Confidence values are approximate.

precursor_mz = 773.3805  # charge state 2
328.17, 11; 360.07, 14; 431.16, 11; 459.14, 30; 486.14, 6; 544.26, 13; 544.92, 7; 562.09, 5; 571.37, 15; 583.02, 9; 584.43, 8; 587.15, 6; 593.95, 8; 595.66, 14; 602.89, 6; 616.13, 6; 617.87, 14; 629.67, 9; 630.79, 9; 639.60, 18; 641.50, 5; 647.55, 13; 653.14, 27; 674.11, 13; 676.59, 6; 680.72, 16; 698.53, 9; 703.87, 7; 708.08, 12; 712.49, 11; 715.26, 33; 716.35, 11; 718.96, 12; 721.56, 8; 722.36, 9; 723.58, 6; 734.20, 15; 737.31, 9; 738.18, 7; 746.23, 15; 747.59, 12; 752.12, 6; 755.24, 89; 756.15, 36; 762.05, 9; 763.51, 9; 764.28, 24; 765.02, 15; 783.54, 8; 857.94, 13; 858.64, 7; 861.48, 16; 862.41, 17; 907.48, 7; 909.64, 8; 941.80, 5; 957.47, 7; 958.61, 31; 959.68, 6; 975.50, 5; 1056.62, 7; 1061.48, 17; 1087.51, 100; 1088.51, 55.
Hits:
#1 MPMVPQQYPAEVR - almost certain
Molecular formula: C68H108N18O19S2 | Share of listed intensity explained: 33% | Backbone bonds with an ion: 6 of 12 | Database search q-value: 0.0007 | From protein: Uncharacterized protein (CHLRE_01g007850v5, A8JCW1) | Position in protein: 102-114 | Protein's organism: Chlamydomonas reinhardtii | Observed mass: 1544.746 Da | Residues the ladder does not order: P2-M3, P5-Q6, P9-R13
Peak annotations: 571.37 (y5), 734.20 (y6), 862.41 (y7), 1087.51 (y9), 544.26 (y9^2+), 593.95 (y10^2+), 708.08 (y12^2+), 360.07 (b3), 459.14 (b4), 975.50 (b8), 957.47 (b8-18), 431.16 (a4), 764.28 (precursor-18^2+), 1088.51 (y9 13C)

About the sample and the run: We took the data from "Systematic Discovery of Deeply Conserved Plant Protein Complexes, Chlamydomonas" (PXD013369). The biological source of the sample is Chlamydomonas reinhardtii. Experimental condition: run type: fraction series; strain: UTEX 2337 (cell wall-less); material: whole cells; extract: nuclear extract (CelLytic PN kit); method: size exclusion fractionation (BioSep-SEC-s4000), Orbitrap Fusion; fraction: 14. Proteolytic enzyme: trypsin. MS2 resolution: low (0.5 m/z tolerance).